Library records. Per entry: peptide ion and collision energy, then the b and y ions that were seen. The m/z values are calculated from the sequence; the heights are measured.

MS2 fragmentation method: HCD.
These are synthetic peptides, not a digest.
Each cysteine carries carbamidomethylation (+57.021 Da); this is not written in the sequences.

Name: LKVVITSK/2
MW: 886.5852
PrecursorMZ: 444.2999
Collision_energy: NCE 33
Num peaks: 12
147.113 23 y1
234.145 30 y2
242.186 23 b2
335.193 64 y3
341.255 13 b3
387.758 21 y7²⁺
440.323 4 b4
448.277 35 y4
547.345 48 y5
553.407 1 b5
646.413 100 y6
774.508 18 y7

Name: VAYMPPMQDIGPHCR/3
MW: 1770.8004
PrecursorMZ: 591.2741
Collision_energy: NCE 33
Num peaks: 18
171.113 9 b2
175.119 6 y1
285.134 3 y4²⁺
313.645 2 y5²⁺
334.176 19 b3
370.187 6 y6²⁺
491.730 2 y8²⁺
557.250 5 y9²⁺
605.776 26 y10²⁺
626.283 14 y5
654.303 100 y11²⁺
719.823 2 y12²⁺
739.367 12 y6
854.394 6 y7
982.452 6 y8
1113.493 5 y9
1210.546 10 y10
1307.598 3 y11

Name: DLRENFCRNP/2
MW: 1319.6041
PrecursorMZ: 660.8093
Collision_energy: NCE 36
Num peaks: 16
116.071 15 y1
229.118 6 b2
230.114 2 y2
385.219 6 b3
386.215 3 y3
514.262 3 b4
546.245 33 y4
546.754 14 y8²⁺
603.296 100 y9²⁺
628.305 5 b5
693.314 5 y5
775.373 8 b6
807.357 9 y6
935.404 6 b7
936.399 15 y7
1091.505 2 b8

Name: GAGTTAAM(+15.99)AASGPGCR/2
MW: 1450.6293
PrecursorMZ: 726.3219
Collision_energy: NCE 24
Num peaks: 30
175.119 11 y1
186.087 2 b3
287.135 21 b4
335.150 5 y2
388.183 13 b5
392.171 2 y3
459.220 23 b6
461.697 1 y9²⁺
489.224 47 y4
497.216 2 y10²⁺
530.257 17 b7
532.734 2 y11²⁺
546.245 81 y5
583.258 21 y12²⁺
633.277 100 y6
633.782 12 y13²⁺
662.293 25 y14²⁺
677.292 17 b8
697.811 3 y15²⁺
704.314 75 y7
748.329 23 b9
775.352 69 y8
819.367 32 b10
906.399 29 b11
922.387 67 y9
963.420 11 b12
993.424 97 y10
1064.461 54 y11
1165.509 30 y12
1277.525 4 b15

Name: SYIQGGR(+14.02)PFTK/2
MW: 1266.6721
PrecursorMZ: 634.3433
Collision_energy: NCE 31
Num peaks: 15
147.113 6 y1
248.160 8 y2
251.103 78 b2
364.187 17 b3
452.754 24 y8²⁺
492.282 12 y4
509.296 58 y9²⁺
549.267 1 b5
590.827 8 y10²⁺
719.420 12 y6
776.441 97 y7
904.500 100 y8
1017.584 40 y9
1020.526 5 b9
1121.574 4 b10

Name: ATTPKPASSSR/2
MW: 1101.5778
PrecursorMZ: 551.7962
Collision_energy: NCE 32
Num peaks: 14
173.092 5 b2
175.119 2 y1
302.656 6 y6²⁺
349.183 1 y3
366.704 10 y7²⁺
415.230 35 y8²⁺
436.215 2 y4
465.754 28 y9²⁺
507.252 3 y5
516.278 4 y10²⁺
604.305 100 y6
732.400 9 y7
829.453 58 y8
930.500 7 y9

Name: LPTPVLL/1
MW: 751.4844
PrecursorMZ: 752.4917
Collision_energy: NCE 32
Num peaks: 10
211.144 23 b2
245.186 32 y2
312.192 28 b3
344.254 3 y3
409.245 6 b4
441.307 100 y4
508.313 48 b5
542.355 8 y5
621.397 24 b6
639.408 16 y6

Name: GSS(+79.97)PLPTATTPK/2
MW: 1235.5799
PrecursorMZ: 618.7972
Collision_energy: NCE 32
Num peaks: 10
147.113 4 y1
244.166 9 y2
345.213 4 y3
358.203 11 y7²⁺
446.261 2 y4
463.271 7 y9²⁺
517.298 3 y5
715.398 100 y7
828.483 11 y8
925.535 22 y9

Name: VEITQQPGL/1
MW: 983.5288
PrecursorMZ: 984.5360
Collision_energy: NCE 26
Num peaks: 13
189.123 6 y2
229.118 9 b2
286.176 14 y3
342.202 10 b3
414.235 20 y4
443.250 14 b4
542.293 5 y5
571.309 23 b5
643.341 6 y6
699.367 100 b6
756.425 5 y7
796.420 3 b7
853.441 2 b8

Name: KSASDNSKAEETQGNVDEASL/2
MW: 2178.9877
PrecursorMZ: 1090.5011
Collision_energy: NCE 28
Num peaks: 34
216.134 5 b2
219.134 9 y2
287.171 6 b3
290.171 6 y3
374.203 5 b4
419.214 5 y4
489.230 34 b5
534.241 8 y5
603.273 10 b6
633.309 9 y6
688.818 5 b13²⁺
690.305 14 b7
717.329 3 b14²⁺
747.352 2 y7
774.350 21 b15²⁺
804.373 12 y8
818.400 30 b8
823.884 52 b16²⁺
881.398 100 b17²⁺
889.437 16 b9
932.432 15 y9
945.919 79 b18²⁺
981.438 95 b19²⁺
1018.480 25 b10
1024.954 57 b20²⁺
1026.454 5 y20²⁺
1033.480 14 y10
1147.523 23 b11
1162.522 4 y11
1248.570 10 b12
1291.565 2 y12
1362.602 3 y13
1376.629 12 b13
1433.650 2 b14

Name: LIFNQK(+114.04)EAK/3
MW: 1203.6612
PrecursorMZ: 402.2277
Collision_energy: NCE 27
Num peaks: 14
147.113 35 y1
218.150 62 y2
227.175 56 b2
295.169 4 y4²⁺
347.193 30 y3
359.198 7 y5²⁺
374.244 6 b3
416.220 20 y6²⁺
489.754 80 y7²⁺
546.296 16 y8²⁺
589.330 55 y4
717.389 60 y5
831.432 100 y6
978.500 24 y7

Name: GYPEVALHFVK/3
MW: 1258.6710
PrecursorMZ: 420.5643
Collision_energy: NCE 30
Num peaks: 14
147.113 85 y1
197.128 20 y3²⁺
221.092 35 b2
246.181 34 y2
357.719 9 y6²⁺
393.250 46 y3
407.253 26 y7²⁺
471.774 15 y8²⁺
520.300 88 y9²⁺
530.309 53 y4
643.393 35 y5
714.430 88 y6
813.498 100 y7
942.541 73 y8

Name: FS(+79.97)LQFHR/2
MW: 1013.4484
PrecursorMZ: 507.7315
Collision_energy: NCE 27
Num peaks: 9
175.119 6 y1
294.156 1 y4²⁺
312.178 6 y2
315.074 1 b2
350.698 2 y5²⁺
434.197 1 y6²⁺
459.246 100 y3
587.305 15 y4
700.389 5 y5

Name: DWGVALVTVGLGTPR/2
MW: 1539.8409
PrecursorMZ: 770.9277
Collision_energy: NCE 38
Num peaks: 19
175.119 10 y1
272.172 28 y2
302.114 57 b2
359.135 92 b3
373.219 13 y3
430.241 12 y4
458.203 15 b4
529.241 17 b5
543.325 9 y5
600.346 46 y6
642.325 9 b6
699.415 22 y7
741.393 2 b7
800.462 78 y8
899.531 73 y9
1012.615 54 y10
1083.652 100 y11
1182.720 7 y12
1239.742 25 y13